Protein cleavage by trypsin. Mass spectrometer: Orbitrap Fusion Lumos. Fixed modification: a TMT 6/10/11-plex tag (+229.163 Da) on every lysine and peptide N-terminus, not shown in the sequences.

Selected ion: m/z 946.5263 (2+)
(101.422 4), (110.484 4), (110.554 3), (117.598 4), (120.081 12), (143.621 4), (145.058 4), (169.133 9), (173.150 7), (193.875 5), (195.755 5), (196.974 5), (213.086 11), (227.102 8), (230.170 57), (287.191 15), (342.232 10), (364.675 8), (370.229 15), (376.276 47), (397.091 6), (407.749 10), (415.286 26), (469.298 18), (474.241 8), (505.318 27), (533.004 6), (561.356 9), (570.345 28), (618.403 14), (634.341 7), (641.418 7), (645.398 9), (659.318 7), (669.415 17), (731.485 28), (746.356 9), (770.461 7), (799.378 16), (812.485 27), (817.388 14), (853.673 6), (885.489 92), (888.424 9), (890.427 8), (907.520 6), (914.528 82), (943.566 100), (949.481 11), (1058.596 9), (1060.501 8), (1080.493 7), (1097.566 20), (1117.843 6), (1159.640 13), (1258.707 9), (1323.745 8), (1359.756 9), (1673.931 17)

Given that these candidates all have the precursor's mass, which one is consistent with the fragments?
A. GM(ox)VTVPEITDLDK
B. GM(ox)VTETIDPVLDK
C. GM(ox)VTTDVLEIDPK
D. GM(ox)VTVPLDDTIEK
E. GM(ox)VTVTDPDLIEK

The answer is E.

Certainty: firm, 99%
Peak annotations: 230.17 = cleaved tag | 287.19 = b1+ | 370.23 = b2-CH4SO+ | 376.28 = y1+ | 469.30 = b3-CH4SO+ | 505.32 = y2+ | 570.35 = b4-CH4SO+ | 618.40 = y3+ | 634.34 = b4+ | 669.42 = b5-CH4SO+ | 731.49 = y4+ | 770.46 = b6-CH4SO+ | 885.49 = b7-CH4SO+ | 914.53 = parent-CH4SO++ | 943.57 = y6+ | 949.48 = b7+ | 1058.60 = y7+ | 1097.57 = b9-CH4SO+ | 1159.64 = y8+ | 1258.71 = y9+ | 1359.76 = y10+